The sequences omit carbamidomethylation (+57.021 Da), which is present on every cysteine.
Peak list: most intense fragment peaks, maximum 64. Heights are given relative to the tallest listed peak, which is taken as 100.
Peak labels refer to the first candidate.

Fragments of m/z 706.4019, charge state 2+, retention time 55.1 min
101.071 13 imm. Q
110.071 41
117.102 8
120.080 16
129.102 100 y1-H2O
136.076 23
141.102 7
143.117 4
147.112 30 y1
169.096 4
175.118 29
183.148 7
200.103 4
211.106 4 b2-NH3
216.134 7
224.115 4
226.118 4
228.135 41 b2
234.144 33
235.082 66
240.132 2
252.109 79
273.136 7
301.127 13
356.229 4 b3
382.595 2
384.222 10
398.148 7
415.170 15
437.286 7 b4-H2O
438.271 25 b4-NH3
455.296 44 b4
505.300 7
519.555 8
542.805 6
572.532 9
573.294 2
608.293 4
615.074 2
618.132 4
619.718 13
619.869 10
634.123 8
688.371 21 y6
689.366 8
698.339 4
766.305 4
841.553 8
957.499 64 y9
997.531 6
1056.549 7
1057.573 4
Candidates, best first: {"VQKVPATPMEALK": 0.90}
PTMs: none; Chemical formula: C63H110N16O18S; Theoretical neutral mass: 1410.7905 Da; Error: -0.9 ppm; Share of listed intensity explained: 41%; Cleavages seen: 5 of 12; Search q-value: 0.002

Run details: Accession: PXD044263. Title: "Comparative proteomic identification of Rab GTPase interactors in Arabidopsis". Sample source (organism): Arabidopsis thaliana. Sample conditions: strain: Col-0; material: roots; treatment: naphthyl acetic acid; dose: 5 µM; time: 3 days after treatment (17 days growth); medium: 0.3x Murashige and Skoog, 1% sucrose, liquid; extract: anti-GFP co-immunoprecipitation of crosslinked microsomes. The digestion used trypsin. For these measurements the instrument was Q Exactive.